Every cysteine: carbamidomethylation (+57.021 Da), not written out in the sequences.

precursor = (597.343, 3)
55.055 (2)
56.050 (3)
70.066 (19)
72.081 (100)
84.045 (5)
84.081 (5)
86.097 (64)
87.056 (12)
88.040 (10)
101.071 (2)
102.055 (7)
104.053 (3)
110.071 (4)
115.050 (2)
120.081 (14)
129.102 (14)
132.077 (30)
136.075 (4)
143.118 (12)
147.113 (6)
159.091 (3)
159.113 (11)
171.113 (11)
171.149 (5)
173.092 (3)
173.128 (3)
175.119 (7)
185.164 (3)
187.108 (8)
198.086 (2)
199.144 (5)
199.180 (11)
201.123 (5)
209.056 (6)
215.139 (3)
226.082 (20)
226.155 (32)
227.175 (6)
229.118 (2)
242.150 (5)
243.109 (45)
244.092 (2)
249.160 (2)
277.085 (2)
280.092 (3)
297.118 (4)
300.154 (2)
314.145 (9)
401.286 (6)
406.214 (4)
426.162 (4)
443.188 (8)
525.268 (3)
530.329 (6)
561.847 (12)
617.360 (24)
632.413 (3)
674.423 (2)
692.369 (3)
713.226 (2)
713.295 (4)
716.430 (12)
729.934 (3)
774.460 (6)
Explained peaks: {"y1": 175.119, "y3": 401.286, "y4": 530.329, "y5": 617.360, "y6": 716.430, "y10++": 561.847, "y12++": 674.423, "y14++": 774.460, "b2": 243.109, "b3": 314.145, "b4": 443.188, "y13-H2O++": 729.934, "b2-NH3": 226.082, "b3-NH3": 297.118, "b4-NH3": 426.162, "a1": 87.056, "int(VS-CO)": 159.113, "int(VV-CO)": 171.149, "int(VS)": 187.108, "int(VV)": 199.144, "int(LL-CO)": 199.180, "int(PK)": 226.155, "int(LL)": 227.175, "int(PKPPLV)": 632.413, "imm(P)": 70.066, "imm(V)": 72.081, "imm(E-H2O)": 84.045, "imm(K-NH3)": 84.081, "imm(L/I)": 86.097, "imm(Q)": 101.071, "imm(E)": 102.055}
ID: NQAEPKPPLVVSELLR
Reliability: secure
Elemental formula: C80H136N22O24 | Calculated mass: 1789.0098 Da | Intensity explained: 72% | Cleavages seen: 9 of 15 | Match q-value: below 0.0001 | Taxon: Cryptococcus neoformans

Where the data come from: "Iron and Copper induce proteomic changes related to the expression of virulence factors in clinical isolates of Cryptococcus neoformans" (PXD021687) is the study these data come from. organism=Cryptococcus neoformans VNI. The sample: strain: clinical isolate 2807 (VNI); material: cytoplasmic protein extract of yeast cells; medium: minimal medium. The protease here was trypsin. MS/MS acquired on Q Exactive HF.